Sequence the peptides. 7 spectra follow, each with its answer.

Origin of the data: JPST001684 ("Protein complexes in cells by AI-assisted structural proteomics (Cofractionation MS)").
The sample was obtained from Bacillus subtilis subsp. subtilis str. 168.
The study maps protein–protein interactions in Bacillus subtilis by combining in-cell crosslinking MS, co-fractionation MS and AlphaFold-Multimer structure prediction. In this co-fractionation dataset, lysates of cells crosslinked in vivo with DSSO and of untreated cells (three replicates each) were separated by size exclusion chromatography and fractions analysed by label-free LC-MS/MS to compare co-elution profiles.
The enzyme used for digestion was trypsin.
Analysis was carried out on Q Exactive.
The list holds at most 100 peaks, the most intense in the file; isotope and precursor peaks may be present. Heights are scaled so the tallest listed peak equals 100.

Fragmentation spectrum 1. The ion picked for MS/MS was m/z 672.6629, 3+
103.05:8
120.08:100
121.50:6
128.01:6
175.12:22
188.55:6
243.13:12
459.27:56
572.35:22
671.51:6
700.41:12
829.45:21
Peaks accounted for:
  175.12 y1 +R
  459.27 y4 +GQV
  572.35 y5 +L
  700.41 y6 +Q
  829.45 y7 +E
  243.13 internal-LE
  120.08 immonium F
Candidate: TM[Oxidation]SFTLDDFLEQLGQVR
Estimated confidence: high
Mass error: -0.1 ppm
Protein match: Signal recognition particle protein (ffh, P37105)

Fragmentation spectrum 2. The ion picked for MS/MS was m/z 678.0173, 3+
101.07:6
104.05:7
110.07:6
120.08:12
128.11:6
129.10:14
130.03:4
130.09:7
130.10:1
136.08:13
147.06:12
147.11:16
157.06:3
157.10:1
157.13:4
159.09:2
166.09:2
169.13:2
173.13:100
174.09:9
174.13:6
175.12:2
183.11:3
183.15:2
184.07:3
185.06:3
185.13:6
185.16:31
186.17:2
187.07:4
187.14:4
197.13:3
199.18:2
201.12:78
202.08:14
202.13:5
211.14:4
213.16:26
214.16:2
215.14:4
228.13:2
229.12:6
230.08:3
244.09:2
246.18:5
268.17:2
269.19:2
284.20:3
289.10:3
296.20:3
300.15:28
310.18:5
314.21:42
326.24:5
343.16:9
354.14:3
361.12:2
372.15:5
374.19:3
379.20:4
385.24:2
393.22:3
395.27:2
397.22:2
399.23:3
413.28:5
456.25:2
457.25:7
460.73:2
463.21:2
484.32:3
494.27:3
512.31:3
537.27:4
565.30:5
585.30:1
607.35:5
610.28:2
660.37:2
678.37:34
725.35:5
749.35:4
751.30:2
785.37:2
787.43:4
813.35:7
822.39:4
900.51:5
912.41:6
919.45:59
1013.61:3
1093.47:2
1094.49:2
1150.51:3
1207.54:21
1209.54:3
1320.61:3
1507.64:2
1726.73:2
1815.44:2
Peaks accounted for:
  147.11 y1 +K
  310.18 y2 +Y
  457.25 y3 +F
  725.35 y5 +HM
  822.39 y6 +P
  919.45 y7 +P
  1150.51 y9 +GC[+71.0371]
  1207.54 y10 +G
  1320.61 y11 +L
  201.12 b2 +TV
  314.21 b3 +L
  413.28 b4 +V
  129.10 y1-H2O
  130.09 y1-NH3
  183.11 b2-H2O
  296.20 b3-H2O
  395.27 b4-H2O
  173.13 a2
  157.13 internal-IA-CO
  185.13 internal-IA
  185.16 internal-VL-CO
  187.07 internal-AD
  213.16 internal-VL
  228.13 internal-LGG
  229.12 internal-DL
  284.20 internal-VIA
  289.10 internal-GGC[+71.0371]
  300.15 internal-IAD
  326.24 internal-LVI
  343.16 internal-DLGG
  463.21 internal-PPHM
  610.28 internal-PPHMF
  104.05 immonium M
  110.07 immonium H
  120.08 immonium F
  136.08 immonium Y
  174.13 a2 M+1
  186.17 internal-VL-CO M+1
  202.13 b2 M+1
  214.16 internal-VL M+1
Candidate: TVLVIADLGGC[+71.0371]PPHMFYK
Estimated confidence: high
Protein match: Alanine--anticapsin ligase (bacD, P39641)

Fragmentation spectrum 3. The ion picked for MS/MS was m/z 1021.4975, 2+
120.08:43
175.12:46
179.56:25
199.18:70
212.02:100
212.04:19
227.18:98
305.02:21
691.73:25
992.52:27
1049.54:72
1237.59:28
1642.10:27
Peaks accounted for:
  175.12 y1 +R
  992.52 y10
  1049.54 y11 +G
  1237.59 y13 +GM
  227.18 b2 +II
  199.18 a2
  120.08 immonium F
Candidate: IIFAC[+71.0371]DAGMGSSAMGASILR
Estimated confidence: high
Protein match: PTS system mannitol-specific EIICB component (mtlA, P42956)

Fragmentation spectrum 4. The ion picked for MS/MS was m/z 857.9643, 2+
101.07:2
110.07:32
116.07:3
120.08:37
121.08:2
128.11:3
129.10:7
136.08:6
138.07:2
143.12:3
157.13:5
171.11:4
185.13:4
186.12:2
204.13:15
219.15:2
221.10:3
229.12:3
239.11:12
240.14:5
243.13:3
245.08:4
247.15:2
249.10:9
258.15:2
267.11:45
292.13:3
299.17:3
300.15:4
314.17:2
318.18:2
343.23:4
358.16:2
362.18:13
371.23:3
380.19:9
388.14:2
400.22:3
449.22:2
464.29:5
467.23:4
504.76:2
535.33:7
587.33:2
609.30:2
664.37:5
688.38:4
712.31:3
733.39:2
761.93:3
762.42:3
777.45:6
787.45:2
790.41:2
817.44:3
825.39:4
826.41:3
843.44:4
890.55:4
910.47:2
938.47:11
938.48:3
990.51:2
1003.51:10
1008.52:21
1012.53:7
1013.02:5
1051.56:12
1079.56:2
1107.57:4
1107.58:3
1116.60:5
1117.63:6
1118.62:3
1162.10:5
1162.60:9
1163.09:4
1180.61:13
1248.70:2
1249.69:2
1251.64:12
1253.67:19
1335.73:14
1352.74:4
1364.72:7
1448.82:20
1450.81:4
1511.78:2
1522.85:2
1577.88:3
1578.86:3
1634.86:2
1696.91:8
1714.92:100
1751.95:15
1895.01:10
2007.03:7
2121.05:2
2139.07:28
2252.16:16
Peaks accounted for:
  204.13 y2 +GK
  464.29 y4 +LF
  535.33 y5 +A
  664.37 y6 +E
  777.45 y7 +L
  1248.70 y11
  1335.73 y12 +S
  1448.82 y13 +L
  267.11 b2 +HE
  380.19 b3 +L
  467.23 b4 +S
  712.31 b6 +MN
  825.39 b7 +L
  938.47 b8 +L
  1051.56 b9 +L
  1180.61 b10 +E
  1251.64 b11 +A
  1364.72 b12 +L
  1511.78 b13 +F
  129.10 y1-H2O
  186.12 y2-H2O
  249.10 b2-H2O
  362.18 b3-H2O
  449.22 b4-H2O
  1162.60 b10-H2O
  239.11 a2
  1714.92 precursor
  157.13 internal-AL-CO
  185.13 internal-AL
  243.13 internal-EL
  314.17 internal-LEA
  318.18 internal-LFG
  110.07 immonium H
  120.08 immonium F
  121.08 immonium F M+1
Candidate: HELSMNLLLEALFGK
Estimated confidence: very high
Mass error: +1.0 ppm
Protein match: Uncharacterized zinc protease YmfH (ymfH, O31766)

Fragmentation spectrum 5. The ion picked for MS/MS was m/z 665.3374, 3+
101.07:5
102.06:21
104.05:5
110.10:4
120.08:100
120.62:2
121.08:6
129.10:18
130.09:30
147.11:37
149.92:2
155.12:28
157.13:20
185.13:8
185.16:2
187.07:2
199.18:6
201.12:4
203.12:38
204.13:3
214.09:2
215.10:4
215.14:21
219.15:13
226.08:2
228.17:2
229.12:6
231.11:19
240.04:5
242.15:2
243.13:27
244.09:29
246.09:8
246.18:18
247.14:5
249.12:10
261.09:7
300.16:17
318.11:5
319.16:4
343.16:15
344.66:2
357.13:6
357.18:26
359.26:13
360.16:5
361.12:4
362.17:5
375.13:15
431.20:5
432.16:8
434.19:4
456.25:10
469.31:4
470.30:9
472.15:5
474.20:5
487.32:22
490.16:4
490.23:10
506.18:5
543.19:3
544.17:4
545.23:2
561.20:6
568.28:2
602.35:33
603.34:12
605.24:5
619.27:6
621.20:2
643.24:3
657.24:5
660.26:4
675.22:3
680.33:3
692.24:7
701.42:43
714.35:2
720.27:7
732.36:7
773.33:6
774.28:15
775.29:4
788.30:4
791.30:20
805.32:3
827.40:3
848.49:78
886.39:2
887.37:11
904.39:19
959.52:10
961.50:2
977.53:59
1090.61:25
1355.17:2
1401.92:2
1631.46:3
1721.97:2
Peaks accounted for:
  147.11 y1 +K
  246.18 y2 +V
  359.26 y3 +L
  487.32 y4 +Q
  602.35 y5 +D
  701.42 y6 +V
  848.49 y7 +F
  977.53 y8 +E
  1090.61 y9 +I
  231.11 b2 +VM
  360.16 b3 +E
  474.20 b4 +N
  605.24 b5 +M
  720.27 b6 +D
  791.30 b7 +A
  904.39 b8 +I
  129.10 y1-H2O
  130.09 y1-NH3
  228.17 y2-H2O
  469.31 y4-H2O
  470.30 y4-NH3
  959.52 y8-H2O
  774.28 b7-NH3
  886.39 b8-H2O
  887.37 b8-NH3
  203.12 a2
  157.13 internal-AI-CO
  185.13 internal-AI
  187.07 internal-DA
  215.10 internal-VD
  215.14 internal-IE-CO
  219.15 internal-FV-CO
  226.08 internal-EN-H2O
  242.15 internal-QL
  243.13 internal-IE
  244.09 internal-EN
  246.09 internal-NM
  247.14 internal-FV
  261.09 internal-ME
  300.16 internal-DAI
  318.11 internal-MDA
  343.16 internal-VDQ
  357.13 internal-MEN-H2O
  357.18 internal-DQL
  361.12 internal-NMD
  362.17 internal-FVD
  375.13 internal-MEN
  431.20 internal-MDAI
  432.16 internal-NMDA
  456.25 internal-VDQL
  490.16 internal-ENMD
  490.23 internal-FVDQ
  506.18 internal-MENM
  101.07 immonium Q
  102.06 immonium E
  104.05 immonium M
  120.08 immonium F
  121.08 immonium F M+1
  204.13 a2 M+1
Candidate: VMENMDAIIEFVDQLVK
Estimated confidence: very high
Mass error: +0.2 ppm
Protein match: Cysteine--tRNA ligase (cysS, Q06752)

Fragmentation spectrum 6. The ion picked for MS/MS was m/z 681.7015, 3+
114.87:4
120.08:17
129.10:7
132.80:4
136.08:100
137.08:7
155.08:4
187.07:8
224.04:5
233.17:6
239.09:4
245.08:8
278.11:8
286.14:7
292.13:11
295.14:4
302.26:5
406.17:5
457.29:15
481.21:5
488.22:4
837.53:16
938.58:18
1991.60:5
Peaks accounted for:
  457.29 y4
  837.53 y8
  938.58 y9 +T
  278.11 b3 +GGY
  406.17 b4 +Q
  129.10 y1-H2O
  155.08 internal-GP
  187.07 internal-GE
  286.14 internal-VGE
  292.13 internal-YQ
  136.08 immonium Y
  137.08 immonium Y M+1
Candidate: GGYQVGEVDSITGPLIGRPK
Estimated confidence: high
Mass error: +1.5 ppm
Protein match: Probable 3-hydroxyacyl-CoA dehydrogenase (fadN, O32178)

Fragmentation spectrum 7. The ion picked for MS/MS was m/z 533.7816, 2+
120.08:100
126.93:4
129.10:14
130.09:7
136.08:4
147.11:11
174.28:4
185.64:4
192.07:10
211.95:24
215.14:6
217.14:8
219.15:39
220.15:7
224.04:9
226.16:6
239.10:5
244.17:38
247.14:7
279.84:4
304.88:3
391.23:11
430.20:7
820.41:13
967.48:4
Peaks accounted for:
  147.11 y1 +K
  244.17 y2 +P
  391.23 y3 +F
  820.41 y7
  967.48 y8 +F
  247.14 b2 +VF
  129.10 y1-H2O
  130.09 y1-NH3
  226.16 y2-H2O
  219.15 a2
  430.20 internal-NSDI
  120.08 immonium F
  220.15 a2 M+1
Candidate: VFNSDIFPK
Estimated confidence: very high
Mass error: -0.8 ppm
Protein match: Disulfide bond formation protein D (bdbD, O32218)